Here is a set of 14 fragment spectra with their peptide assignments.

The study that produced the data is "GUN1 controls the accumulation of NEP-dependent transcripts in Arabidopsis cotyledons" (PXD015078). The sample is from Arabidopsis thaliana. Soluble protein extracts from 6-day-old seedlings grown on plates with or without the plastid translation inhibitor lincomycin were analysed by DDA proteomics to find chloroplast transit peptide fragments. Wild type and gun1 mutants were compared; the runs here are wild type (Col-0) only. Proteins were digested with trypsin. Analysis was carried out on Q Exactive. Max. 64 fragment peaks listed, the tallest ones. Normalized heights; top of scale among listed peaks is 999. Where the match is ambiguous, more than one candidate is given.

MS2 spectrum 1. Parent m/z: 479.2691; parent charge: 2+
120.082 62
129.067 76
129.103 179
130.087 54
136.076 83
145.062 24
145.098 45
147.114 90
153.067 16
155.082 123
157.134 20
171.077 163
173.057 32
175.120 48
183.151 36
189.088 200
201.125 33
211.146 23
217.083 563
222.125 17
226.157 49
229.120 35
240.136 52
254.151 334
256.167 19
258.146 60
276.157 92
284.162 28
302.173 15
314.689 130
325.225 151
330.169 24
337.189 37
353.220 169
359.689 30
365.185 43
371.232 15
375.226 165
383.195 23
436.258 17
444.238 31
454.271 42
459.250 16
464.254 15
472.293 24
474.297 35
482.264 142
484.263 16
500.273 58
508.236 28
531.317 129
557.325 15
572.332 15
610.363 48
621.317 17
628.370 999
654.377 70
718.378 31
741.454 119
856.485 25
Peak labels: 628.370 = y6, 217.083 = b2, 254.151 = internal PGV, 189.088 = a2, 129.103 = y1-H2O, 353.220 = internal PGVV, 375.226 = y3, 482.264 = internal PGVVE, 314.689 = y6++, 531.317 = y5, 155.082 = internal PG, 741.454 = y7, 276.157 = y2, 147.114 = y1, 258.146 = y2-H2O, 130.087 = y1-NH3, 610.363 = y6-H2O, 183.151 = internal IP-CO, 474.297 = y4, 229.120 = internal DI, 201.125 = internal DI-CO, 856.485 = y8, 330.169 = b3, 211.146 = internal IP, 383.195 = internal DIPG, 256.167 = internal GVV, 371.232 = y7++, 302.173 = a3
Sequences that fit: {"TDIPGVVEK": "near certain"}
PTMs: none
Elemental formula: C42H72N10O15
Precursor error: +6.0 ppm
Matched intensity: 74%
Order taken from the database: none

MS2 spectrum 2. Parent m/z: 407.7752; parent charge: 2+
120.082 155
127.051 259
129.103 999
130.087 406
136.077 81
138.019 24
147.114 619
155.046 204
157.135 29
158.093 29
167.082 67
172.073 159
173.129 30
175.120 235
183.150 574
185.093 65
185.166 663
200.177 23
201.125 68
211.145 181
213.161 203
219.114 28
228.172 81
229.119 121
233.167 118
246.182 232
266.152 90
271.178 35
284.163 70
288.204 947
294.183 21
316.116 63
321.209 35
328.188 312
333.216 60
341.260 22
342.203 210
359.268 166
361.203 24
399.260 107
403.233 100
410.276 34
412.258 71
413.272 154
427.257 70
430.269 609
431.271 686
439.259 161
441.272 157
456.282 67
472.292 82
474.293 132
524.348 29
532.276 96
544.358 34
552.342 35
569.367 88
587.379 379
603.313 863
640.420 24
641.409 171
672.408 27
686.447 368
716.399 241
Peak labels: 129.103 = y1-H2O, 147.114 = y1, 130.087 = y1-NH3, 587.379 = y5, 686.447 = y6, 328.188 = internal VID, 246.182 = y2, 342.203 = internal IDL, 211.145 = b2-NH3, 359.268 = y3, 439.259 = b4-NH3, 441.272 = internal VIDL, 474.293 = y4, 399.260 = p-NH3++, 569.367 = b5, 228.172 = b2, 456.282 = b4, 552.342 = b5-NH3, 200.177 = a2, 341.260 = b3
Sequences that fit: {"KVIDLVK": "near certain"}
PTMs: none
Elemental formula: C38H71N9O10
Precursor error: +4.2 ppm
Matched intensity: 38%
Order taken from the database: none

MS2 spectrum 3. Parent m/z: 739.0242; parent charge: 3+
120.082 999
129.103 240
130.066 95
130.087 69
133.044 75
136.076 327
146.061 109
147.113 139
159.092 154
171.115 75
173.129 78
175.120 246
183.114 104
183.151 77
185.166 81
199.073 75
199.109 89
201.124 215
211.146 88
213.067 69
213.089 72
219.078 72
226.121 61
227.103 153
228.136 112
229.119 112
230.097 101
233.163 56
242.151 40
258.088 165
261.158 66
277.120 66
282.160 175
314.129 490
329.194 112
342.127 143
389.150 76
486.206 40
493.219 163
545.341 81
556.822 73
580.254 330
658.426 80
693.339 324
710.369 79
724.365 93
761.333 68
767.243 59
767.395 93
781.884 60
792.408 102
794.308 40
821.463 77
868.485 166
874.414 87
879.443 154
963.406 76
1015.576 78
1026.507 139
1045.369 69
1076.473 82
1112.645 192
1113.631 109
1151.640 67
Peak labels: 120.082 = imm(F), 580.254 = y5, 693.339 = y6, 175.120 = y1, 493.219 = y4, 879.443 = y8, 1026.507 = y9, 792.408 = y7, 1076.473 = b9, 963.406 = b8, 133.044 = imm(C(cam)), 761.333 = internal PLFC[+57.0215]NE
Sequences that fit: {"SDPLFC[+57.0215]NEIIFSVLSAC[+57.0215]SR": "near certain"}
PTMs: carbamidomethylation on C6 and carbamidomethylation on C17
Elemental formula: C96H151N25O31S2
Precursor error: +2.6 ppm
Matched intensity: 33%
Order taken from the database: S1-E8, A16-S18

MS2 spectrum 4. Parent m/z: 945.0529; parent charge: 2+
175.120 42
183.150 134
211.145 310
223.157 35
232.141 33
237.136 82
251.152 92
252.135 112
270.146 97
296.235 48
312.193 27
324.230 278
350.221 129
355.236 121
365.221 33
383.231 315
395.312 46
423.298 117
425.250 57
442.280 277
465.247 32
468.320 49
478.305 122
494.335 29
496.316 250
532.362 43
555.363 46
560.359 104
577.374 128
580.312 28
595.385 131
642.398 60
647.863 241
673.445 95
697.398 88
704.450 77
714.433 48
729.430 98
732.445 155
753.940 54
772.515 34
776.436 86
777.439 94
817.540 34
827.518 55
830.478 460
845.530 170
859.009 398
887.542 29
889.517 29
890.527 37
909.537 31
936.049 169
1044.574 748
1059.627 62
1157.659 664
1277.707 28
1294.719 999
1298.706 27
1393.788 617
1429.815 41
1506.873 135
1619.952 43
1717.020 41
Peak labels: 1294.719 = y12, 1044.574 = y10, 1157.659 = y11, 1393.788 = y13, 830.478 = y8, 859.009 = y16++, 383.231 = b4, 211.145 = internal PL, 324.230 = internal PLI, 442.280 = y4, 496.316 = b5, 647.863 = y12++, 845.530 = b8, 936.049 = p-H2O++, 732.445 = b7, 1506.873 = y14, 183.150 = internal PL-CO, 595.385 = b6, 350.221 = internal IVH, 577.374 = b6-H2O, 478.305 = b5-H2O, 355.236 = a4, 423.298 = internal PLIV, 252.135 = b3-H2O, 560.359 = internal PLIVH, 729.430 = y7, 270.146 = b3, 673.445 = internal PLIVHL, 251.152 = internal HL, 697.398 = y13++, 237.136 = internal VH, 704.450 = a7, 1059.627 = b10, 642.398 = y6, 425.250 = y4-NH3, 827.518 = b8-H2O, 753.940 = y14++, 468.320 = a5, 714.433 = b7-H2O, 555.363 = y5, 1619.952 = y15, 175.120 = y1, 1429.815 = b14-H2O, 1717.020 = y16, 223.157 = internal HL-CO, 817.540 = a8, 365.221 = b4-H2O, 232.141 = y2, 465.247 = internal HLVD, 909.537 = y17++, 312.193 = internal TPL
Sequences that fit: {"ATPLIVHLVDTSSLPLGR": "near certain"}
PTMs: none
Elemental formula: C85H145N23O25
Precursor error: +6.9 ppm
Matched intensity: 94%
Order taken from the database: V9-D10, P15-L16

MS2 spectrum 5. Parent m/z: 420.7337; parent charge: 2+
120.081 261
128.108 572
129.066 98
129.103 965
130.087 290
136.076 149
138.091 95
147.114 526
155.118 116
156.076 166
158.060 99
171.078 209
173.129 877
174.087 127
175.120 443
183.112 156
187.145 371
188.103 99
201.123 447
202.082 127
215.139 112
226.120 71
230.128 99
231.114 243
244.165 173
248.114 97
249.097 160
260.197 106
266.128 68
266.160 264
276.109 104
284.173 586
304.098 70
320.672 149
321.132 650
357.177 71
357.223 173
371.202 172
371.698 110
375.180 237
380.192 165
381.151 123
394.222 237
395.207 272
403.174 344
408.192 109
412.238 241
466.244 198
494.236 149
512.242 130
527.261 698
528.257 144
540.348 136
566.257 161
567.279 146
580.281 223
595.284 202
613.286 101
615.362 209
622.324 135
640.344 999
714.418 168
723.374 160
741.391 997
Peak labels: 640.344 = y5, 741.391 = y6, 129.103 = y1-H2O, 173.129 = a2, 527.261 = y4, 284.173 = y2, 147.114 = y1, 201.123 = b2, 187.145 = internal TL-CO, 130.087 = y1-NH3, 395.207 = y3-NH3, 266.160 = y2-H2O, 412.238 = y3, 394.222 = y3-H2O, 371.202 = y6++, 723.374 = y6-H2O, 183.112 = b2-H2O, 494.236 = internal LDQH, 320.672 = y5++, 622.324 = y5-H2O, 381.151 = internal DQH, 215.139 = internal TL, 357.177 = internal LDQ, 266.128 = internal QH
Sequences that fit: {"VTLDQHK": "near certain"}
PTMs: none
Elemental formula: C36H61N11O12
Precursor error: +3.2 ppm
Matched intensity: 55%
Order taken from the database: none

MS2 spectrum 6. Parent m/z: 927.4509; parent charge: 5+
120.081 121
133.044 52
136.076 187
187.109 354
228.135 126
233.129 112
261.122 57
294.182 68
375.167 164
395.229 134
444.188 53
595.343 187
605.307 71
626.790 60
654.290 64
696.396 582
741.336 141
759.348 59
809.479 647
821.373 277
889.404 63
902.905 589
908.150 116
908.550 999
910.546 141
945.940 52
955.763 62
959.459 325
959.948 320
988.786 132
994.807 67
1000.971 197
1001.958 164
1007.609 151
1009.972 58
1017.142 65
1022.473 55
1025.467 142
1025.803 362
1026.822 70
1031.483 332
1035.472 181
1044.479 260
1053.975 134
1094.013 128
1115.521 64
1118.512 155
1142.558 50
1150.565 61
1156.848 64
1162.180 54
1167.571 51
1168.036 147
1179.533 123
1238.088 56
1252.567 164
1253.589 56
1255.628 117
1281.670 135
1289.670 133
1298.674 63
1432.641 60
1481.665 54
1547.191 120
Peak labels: 908.550 = y8, 809.479 = y7, 902.905 = b15++, 696.396 = y6, 187.109 = internal SV, 1031.483 = b27+++, 959.459 = b16++, 821.373 = b14++, 1044.479 = b18-H2O++, 1000.971 = b17-H2O++, 136.076 = imm(Y), 595.343 = y5, 1252.567 = b11, 375.167 = internal PYN, 1007.609 = y9, 1281.670 = y11, 395.229 = y3, 988.786 = b26+++, 1094.013 = b19-H2O++, 120.081 = imm(F), 1255.628 = y22-H2O++, 233.129 = internal PY-CO, 294.182 = y2, 1115.521 = b10, 654.290 = b6, 1150.565 = y20++, 626.790 = b11++, 1009.972 = b17++, 261.122 = internal PY, 133.044 = imm(C(cam))
Sequences that fit: {"TGTQHEFTVNHPYEYITSVEGTYAHTQPYNC[+57.0215]VVLTSLTFK": "very likely"}
PTMs: carbamidomethylation on C31
Elemental formula: C209H306N52O66S
Precursor error: +5.9 ppm
Matched intensity: 65%
Order taken from the database: T1-E6, F7-N10, P12-E14, S18-E20, G21-T26, P28-Y29, N30-C31, S36-L37, F39-K40

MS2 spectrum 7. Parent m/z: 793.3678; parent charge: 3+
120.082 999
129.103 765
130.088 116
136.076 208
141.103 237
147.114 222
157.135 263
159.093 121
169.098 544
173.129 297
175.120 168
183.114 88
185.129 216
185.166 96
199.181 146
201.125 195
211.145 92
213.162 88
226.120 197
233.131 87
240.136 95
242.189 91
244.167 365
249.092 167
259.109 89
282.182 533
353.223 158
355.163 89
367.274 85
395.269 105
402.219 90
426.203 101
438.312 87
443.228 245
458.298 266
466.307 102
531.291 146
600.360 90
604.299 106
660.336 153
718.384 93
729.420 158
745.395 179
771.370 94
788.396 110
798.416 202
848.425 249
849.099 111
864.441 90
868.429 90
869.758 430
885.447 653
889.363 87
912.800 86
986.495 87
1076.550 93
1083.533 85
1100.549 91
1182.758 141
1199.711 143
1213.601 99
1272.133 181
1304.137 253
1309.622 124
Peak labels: 120.082 = imm(F), 129.103 = y1-H2O, 885.447 = y8, 443.228 = y8++, 147.114 = y1, 136.076 = imm(Y), 201.125 = y2-NH3, 249.092 = b2, 660.336 = y6, 531.291 = y5, 130.088 = y1-NH3, 788.396 = y7, 426.203 = internal PQEA, 771.370 = y7-NH3, 1100.549 = y10, 868.429 = y8-NH3, 355.163 = internal PQE, 986.495 = y9, 889.363 = b7
Sequences that fit: {"M[+15.9949]TLGYC[+57.0215]FIEFNTPQEAQNAK": "very likely"}
PTMs: oxidation on M1 and carbamidomethylation on C6
Elemental formula: C104H156N26O34S2
Precursor error: +4.1 ppm
Matched intensity: 38%
Order taken from the database: M1-T2, L3-F7, I8-F10, A16-A19

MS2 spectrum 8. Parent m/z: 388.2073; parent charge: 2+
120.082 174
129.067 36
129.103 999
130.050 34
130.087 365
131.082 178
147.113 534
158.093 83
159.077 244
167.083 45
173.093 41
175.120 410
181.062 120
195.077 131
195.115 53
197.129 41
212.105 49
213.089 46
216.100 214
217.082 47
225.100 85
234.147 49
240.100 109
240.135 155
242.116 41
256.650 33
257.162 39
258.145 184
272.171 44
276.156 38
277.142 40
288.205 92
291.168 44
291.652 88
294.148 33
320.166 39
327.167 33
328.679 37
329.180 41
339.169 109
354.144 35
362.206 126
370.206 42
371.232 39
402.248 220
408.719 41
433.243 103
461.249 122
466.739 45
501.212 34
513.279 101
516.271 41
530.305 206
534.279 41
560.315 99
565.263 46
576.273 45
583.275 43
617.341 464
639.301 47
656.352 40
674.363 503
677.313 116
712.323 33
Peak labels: 674.363 = y6, 617.341 = y5, 175.120 = y1, 159.077 = b2, 402.248 = y3, 530.305 = y4, 131.082 = a2, 513.279 = y4-NH3, 288.205 = y2, 158.093 = y1-NH3, 656.352 = y6-H2O, 328.679 = y6-H2O++
Sequences that fit: {"TGSQNIR": "near certain"}
PTMs: none
Elemental formula: C30H54N12O12
Precursor error: +2.1 ppm
Matched intensity: 33%
Order taken from the database: none

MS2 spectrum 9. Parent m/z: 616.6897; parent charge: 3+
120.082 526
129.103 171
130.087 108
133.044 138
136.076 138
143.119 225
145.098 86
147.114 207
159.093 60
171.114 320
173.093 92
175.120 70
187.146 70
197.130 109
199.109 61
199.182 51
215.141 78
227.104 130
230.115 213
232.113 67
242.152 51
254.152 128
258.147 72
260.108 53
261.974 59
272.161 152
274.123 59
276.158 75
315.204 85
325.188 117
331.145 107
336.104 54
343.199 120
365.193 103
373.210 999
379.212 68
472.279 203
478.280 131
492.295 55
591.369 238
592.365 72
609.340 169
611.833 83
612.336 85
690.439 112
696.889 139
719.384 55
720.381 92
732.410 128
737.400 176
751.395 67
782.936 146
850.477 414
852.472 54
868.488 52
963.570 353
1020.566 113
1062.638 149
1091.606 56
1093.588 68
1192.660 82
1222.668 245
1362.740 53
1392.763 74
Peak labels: 373.210 = y3, 850.477 = y7, 963.570 = y8, 171.114 = b2, 1222.668 = y10, 143.119 = a2, 230.115 = internal TAG, 147.114 = y1, 472.279 = y4, 737.400 = y6, 129.103 = y1-H2O, 609.340 = y5, 272.161 = internal GIT, 1062.638 = y9, 782.936 = y14++, 696.889 = y12++, 133.044 = imm(C(cam)), 478.280 = internal IQHV, 227.104 = internal PE, 732.410 = y13++, 254.152 = internal GIT-H2O, 343.199 = internal GITA, 197.130 = internal VP, 130.087 = y1-NH3, 331.145 = internal GLC[+57.0215], 365.193 = internal QHV, 173.093 = internal TA, 145.098 = internal TA-CO, 612.336 = y10++ M+1, 611.833 = y10++, 215.141 = internal IT, 276.158 = y2, 1392.763 = y12, 258.147 = y2-H2O, 187.146 = internal IT-CO, 379.212 = internal IQH, 232.113 = internal C[+57.0215]V-CO, 199.109 = internal PE-CO, 274.123 = internal LC[+57.0215], 719.384 = y6-H2O, 492.295 = internal LIQH, 260.108 = internal C[+57.0215]V, 242.152 = internal IQ
Sequences that fit: {"IGITAGLC[+57.0215]VLIQHVPEK": "near certain"}
PTMs: carbamidomethylation on C8
Elemental formula: C83H142N22O23S
Precursor error: +7.2 ppm
Matched intensity: 75%
Order taken from the database: I1-G2, G6-L7

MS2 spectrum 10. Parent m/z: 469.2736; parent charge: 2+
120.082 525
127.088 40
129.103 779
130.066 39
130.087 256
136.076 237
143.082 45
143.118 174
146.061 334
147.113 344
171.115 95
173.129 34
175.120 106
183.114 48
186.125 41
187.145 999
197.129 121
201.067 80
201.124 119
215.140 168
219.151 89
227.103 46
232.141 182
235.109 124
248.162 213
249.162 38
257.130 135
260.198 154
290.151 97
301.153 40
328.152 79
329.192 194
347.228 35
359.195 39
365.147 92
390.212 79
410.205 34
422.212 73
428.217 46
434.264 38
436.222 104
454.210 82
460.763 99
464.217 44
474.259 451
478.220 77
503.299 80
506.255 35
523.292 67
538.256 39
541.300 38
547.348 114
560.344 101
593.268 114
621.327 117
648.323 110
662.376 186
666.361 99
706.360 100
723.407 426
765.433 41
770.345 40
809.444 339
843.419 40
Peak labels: 129.103 = y1-H2O, 120.082 = imm(F), 147.113 = y1, 809.444 = y7, 130.087 = y1-NH3, 662.376 = y6, 260.198 = y2, 547.348 = y5, 460.763 = p-NH3++, 434.264 = y4, 347.228 = y3
Sequences that fit: {"KFDLSSLK": "near certain"}
PTMs: none
Elemental formula: C43H72N10O13
Precursor error: +4.9 ppm
Matched intensity: 31%
Order taken from the database: none

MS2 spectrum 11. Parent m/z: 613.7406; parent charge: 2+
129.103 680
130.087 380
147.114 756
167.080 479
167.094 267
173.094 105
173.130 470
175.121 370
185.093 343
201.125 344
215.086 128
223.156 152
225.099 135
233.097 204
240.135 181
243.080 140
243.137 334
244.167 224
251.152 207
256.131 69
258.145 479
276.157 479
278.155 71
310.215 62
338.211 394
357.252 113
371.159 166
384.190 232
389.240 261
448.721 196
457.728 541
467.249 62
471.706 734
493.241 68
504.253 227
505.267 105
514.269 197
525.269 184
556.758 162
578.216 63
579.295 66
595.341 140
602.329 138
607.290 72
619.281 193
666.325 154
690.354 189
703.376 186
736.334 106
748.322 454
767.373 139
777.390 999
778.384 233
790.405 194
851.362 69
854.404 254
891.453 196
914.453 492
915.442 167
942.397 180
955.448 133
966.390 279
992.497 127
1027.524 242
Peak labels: 147.114 = y1, 129.103 = y1-H2O, 130.087 = y1-NH3, 966.390 = y8, 233.097 = a2, 243.080 = b2-H2O, 736.334 = y6, 607.290 = y5, 278.155 = y2, 851.362 = y7
Sequences that fit: {"EMDDENNTMK": "very likely"}
PTMs: none
Elemental formula: C46H75N13O22S2
Precursor error: +6.1 ppm
Matched intensity: 17%
Order taken from the database: E1-M2, N6-T8

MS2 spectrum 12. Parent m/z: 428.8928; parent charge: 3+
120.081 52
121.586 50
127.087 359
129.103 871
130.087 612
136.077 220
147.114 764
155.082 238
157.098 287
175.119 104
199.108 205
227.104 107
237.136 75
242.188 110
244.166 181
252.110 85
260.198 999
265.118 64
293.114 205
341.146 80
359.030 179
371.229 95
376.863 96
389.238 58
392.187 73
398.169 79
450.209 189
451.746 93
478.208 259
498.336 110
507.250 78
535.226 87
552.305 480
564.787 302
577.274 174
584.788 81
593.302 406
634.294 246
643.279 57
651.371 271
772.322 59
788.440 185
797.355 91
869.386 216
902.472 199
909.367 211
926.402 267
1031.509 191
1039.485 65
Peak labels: 260.198 = y2, 129.103 = a2, 147.114 = y1, 130.087 = y1-NH3, 552.305 = y4, 593.302 = y10++, 127.087 = internal GP-CO, 564.787 = y9++, 157.098 = b2, 651.371 = y5, 478.208 = internal PENH, 634.294 = b6, 155.082 = internal GP, 136.077 = imm(Y), 293.114 = internal YE, 199.108 = internal PE-CO, 902.472 = y7, 1031.509 = y8, 788.440 = y6, 577.274 = internal PENHV, 242.188 = y2-H2O, 227.104 = internal PE, 376.863 = y9+++, 371.229 = y3-H2O, 451.746 = y7++, 252.110 = internal NH, 584.788 = y10-NH3++, 341.146 = internal PEN, 398.169 = internal GPEN, 507.250 = y8-H2O++, 237.136 = internal HV, 265.118 = internal YE-CO, 389.238 = y3
Sequences that fit: {"VGPENHVYELK": "near certain"}
PTMs: none
Elemental formula: C58H89N15O18
Precursor error: +4.3 ppm
Matched intensity: 81%
Order taken from the database: none

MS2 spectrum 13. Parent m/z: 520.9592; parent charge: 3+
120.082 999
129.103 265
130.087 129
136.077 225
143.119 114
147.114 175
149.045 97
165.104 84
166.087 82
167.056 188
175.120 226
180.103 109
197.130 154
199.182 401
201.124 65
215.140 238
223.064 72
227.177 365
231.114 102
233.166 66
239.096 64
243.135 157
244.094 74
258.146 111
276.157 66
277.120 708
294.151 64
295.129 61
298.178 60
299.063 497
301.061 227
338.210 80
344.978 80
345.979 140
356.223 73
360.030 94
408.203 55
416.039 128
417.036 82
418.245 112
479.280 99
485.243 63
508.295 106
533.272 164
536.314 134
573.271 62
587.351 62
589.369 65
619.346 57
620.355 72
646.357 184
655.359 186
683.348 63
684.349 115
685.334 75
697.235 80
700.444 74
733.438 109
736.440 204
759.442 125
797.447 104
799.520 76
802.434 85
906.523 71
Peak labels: 120.082 = imm(F), 175.120 = y1, 655.359 = b6, 646.357 = y5, 533.272 = y4, 759.442 = y6, 418.245 = y3, 258.146 = internal GVT, 508.295 = b5, 802.434 = b7, 906.523 = y7
Sequences that fit: {"HGVTLFFLIDKDR": "near certain"}
PTMs: none
Elemental formula: C73H113N19O19
Precursor error: +6.2 ppm
Matched intensity: 25%
Order taken from the database: H1-L5, K11-D12

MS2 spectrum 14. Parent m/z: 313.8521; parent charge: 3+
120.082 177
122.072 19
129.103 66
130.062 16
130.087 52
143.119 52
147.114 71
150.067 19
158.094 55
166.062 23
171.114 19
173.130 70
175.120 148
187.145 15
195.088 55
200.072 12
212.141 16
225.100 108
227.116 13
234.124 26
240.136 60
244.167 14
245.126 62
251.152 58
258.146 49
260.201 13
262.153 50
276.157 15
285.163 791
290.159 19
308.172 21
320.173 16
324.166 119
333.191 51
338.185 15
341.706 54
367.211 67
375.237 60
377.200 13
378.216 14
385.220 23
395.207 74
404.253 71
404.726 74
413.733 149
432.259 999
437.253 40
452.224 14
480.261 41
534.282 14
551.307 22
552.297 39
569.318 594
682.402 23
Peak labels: 432.259 = y4, 285.163 = y5++, 569.318 = y5, 413.733 = y8++, 175.120 = y1, 404.726 = y8-H2O++, 395.207 = internal GSIH, 245.126 = y2-NH3, 375.237 = y3, 240.136 = b3-H2O, 251.152 = internal IH, 158.094 = y1-NH3, 195.088 = internal HG, 341.706 = y6++, 143.119 = a2, 333.191 = y6-NH3++, 262.153 = y2, 258.146 = b3, 552.297 = y5-NH3, 682.402 = y6, 385.220 = y7++, 551.307 = y5-H2O, 308.172 = internal IHG, 171.114 = b2, 320.173 = internal SIH-H2O, 338.185 = internal SIH, 276.157 = y5-H2O++
Sequences that fit: {"LGSIHGLSR": "near certain"}
PTMs: none
Elemental formula: C40H70N14O12
Precursor error: +5.0 ppm
Matched intensity: 76%
Order taken from the database: none